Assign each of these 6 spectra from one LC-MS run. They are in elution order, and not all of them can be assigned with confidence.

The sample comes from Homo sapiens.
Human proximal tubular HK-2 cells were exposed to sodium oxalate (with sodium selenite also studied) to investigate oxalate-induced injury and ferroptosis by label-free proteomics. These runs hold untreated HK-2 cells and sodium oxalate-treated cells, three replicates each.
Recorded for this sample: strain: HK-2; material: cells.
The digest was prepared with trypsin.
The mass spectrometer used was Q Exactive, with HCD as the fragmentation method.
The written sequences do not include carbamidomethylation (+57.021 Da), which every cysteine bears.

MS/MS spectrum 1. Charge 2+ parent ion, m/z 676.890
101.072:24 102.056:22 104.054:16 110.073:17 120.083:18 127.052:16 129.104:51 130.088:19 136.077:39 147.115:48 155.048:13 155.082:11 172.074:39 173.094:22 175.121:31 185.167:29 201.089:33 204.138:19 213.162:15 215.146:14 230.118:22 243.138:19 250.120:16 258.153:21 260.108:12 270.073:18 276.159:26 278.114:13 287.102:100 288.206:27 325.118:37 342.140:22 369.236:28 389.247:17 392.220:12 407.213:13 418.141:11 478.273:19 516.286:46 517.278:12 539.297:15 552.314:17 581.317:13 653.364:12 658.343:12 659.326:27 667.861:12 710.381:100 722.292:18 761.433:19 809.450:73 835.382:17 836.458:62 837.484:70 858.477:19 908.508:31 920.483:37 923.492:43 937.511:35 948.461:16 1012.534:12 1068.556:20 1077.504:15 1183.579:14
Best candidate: LELLRPDPNTGK, 65%
Annotated peaks: y1 = 147.115, y2 = 204.138, y5 = 516.286, b2 = 243.138, y1-H2O = 129.104, y1-NH3 = 130.088, immonium E = 102.056

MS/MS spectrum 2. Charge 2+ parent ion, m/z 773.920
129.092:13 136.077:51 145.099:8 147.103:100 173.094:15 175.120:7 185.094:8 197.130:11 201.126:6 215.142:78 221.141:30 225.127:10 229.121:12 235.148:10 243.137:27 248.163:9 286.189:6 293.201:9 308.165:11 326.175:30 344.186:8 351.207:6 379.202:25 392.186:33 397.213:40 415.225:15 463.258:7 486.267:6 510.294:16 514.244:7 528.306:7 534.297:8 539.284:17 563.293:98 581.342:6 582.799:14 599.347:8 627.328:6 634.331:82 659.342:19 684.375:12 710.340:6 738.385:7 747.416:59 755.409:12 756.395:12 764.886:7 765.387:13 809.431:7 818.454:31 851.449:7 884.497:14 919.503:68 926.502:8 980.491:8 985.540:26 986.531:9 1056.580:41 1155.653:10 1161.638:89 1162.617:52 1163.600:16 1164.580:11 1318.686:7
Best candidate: LDYVATSIHEAVTK, 90%
Annotated peaks: y2 = 248.163, y6 = 684.375, y8 = 884.497, y9 = 985.540, y10 = 1056.580, y11 = 1155.653, b2 = 229.121, b3 = 392.186, a2 = 201.126, immonium Y = 136.077

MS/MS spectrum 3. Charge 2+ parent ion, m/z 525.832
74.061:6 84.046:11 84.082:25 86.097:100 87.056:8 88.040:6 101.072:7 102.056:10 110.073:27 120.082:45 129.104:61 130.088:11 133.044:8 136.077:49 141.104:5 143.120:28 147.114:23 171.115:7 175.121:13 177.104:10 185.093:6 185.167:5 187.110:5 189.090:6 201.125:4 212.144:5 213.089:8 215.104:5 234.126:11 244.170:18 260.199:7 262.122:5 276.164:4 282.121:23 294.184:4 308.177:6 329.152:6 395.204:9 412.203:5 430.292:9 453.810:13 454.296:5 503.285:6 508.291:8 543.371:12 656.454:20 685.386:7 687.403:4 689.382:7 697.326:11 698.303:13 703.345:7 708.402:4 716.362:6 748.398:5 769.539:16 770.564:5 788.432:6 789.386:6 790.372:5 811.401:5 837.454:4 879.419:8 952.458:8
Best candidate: SGHLLLGVVR, 65%
Annotated peaks: y1 = 175.121, y5 = 543.371, y6 = 656.454, y7 = 769.539, y8²⁺ = 453.810, b3 = 282.121, b4 = 395.204, b5 = 508.291, immonium L/I = 86.097, immonium H = 110.073

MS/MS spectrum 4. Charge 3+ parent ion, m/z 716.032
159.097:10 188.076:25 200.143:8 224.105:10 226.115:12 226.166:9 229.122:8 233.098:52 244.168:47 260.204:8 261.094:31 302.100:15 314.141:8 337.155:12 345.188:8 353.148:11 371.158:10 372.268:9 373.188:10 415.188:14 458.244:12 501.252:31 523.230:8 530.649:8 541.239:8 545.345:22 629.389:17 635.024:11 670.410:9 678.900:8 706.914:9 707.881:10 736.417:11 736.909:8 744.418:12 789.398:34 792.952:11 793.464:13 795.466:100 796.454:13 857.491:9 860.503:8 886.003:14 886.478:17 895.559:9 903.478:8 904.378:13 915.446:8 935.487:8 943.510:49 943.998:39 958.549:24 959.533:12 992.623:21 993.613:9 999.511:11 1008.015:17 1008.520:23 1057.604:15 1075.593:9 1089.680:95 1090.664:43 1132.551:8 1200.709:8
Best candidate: MEDGEIDGNKVTLDWAKPK, 99%
Annotated peaks: y2 = 244.168, y3 = 372.268, y5 = 629.389, y6 = 744.418, y7 = 857.491, y8 = 958.549, y9 = 1057.604, y12²⁺ = 678.900, y13²⁺ = 736.417, y14²⁺ = 792.952, y17²⁺ = 943.510, y18²⁺ = 1008.015, b2 = 261.094, y18-NH3²⁺ = 999.511, a2 = 233.098, int EDG = 302.100, int DGEI = 415.188, int DWAK = 501.252, y18²⁺ isotope = 1008.520

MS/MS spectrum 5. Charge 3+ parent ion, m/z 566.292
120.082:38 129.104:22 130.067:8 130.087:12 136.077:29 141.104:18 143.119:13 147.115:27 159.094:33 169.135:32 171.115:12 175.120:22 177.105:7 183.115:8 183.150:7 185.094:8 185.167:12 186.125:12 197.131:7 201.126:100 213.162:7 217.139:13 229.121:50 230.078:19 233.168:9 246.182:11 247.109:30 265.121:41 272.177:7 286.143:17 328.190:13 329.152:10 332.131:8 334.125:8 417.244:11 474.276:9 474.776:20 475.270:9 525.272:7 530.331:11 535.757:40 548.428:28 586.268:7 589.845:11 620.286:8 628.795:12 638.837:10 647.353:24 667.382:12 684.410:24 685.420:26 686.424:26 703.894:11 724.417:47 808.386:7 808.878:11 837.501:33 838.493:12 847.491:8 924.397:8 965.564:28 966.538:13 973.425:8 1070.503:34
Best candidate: DIVLWPTCHDDVVK, 99%
Annotated peaks: y1 = 147.115, y2 = 246.182, y9 = 1070.503, y9²⁺ = 535.757, y10²⁺ = 628.795, b2 = 229.121, b3 = 328.190, b6 = 724.417, y1-H2O = 129.104, y1-NH3 = 130.087, y10-NH3²⁺ = 620.286, a2 = 201.126, immonium W = 159.094

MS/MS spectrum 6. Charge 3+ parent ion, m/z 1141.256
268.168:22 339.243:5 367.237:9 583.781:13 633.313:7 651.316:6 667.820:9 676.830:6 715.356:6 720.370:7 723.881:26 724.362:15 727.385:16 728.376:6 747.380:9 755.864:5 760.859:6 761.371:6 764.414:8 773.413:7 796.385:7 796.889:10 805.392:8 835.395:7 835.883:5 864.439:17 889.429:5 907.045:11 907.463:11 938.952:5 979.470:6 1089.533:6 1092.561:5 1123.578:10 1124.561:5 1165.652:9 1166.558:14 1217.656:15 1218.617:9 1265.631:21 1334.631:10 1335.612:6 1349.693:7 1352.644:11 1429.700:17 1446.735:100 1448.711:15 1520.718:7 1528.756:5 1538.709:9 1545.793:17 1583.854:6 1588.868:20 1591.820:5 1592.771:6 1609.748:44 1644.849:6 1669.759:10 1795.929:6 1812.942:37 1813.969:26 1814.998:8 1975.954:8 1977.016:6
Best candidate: INNAHTIGCNAVSWAPAVVPGSLIDHPSGQKPN, 90%
Annotated peaks: y7 = 727.385, y8 = 864.439, y9 = 979.470, y10 = 1092.561, y13 = 1349.693, y14 = 1446.735, y14²⁺ = 723.881, y15 = 1545.793, y15²⁺ = 773.413, y16 = 1644.849, y18 = 1812.942, b6 = 651.316, b7 = 764.414, b11 = 1166.558, b11²⁺ = 583.781, b12 = 1265.631, b12²⁺ = 633.313, b13 = 1352.644, b13²⁺ = 676.830, b14 = 1538.709, b15 = 1609.748, b15²⁺ = 805.392, b17²⁺ = 889.429, b18²⁺ = 938.952, b19 = 1975.954, y14-NH3 = 1429.700, y14-NH3²⁺ = 715.356, y15-NH3 = 1528.756, y18-NH3 = 1795.929, b7-NH3 = 747.380, b13-H2O = 1334.631, b13-NH3 = 1335.612, b13-H2O²⁺ = 667.820, b14-H2O = 1520.718, b14-H2O²⁺ = 760.859, b15-NH3 = 1592.771, b15-H2O²⁺ = 796.385, b15-NH3²⁺ = 796.889, int PAV = 268.168, int PAVV = 367.237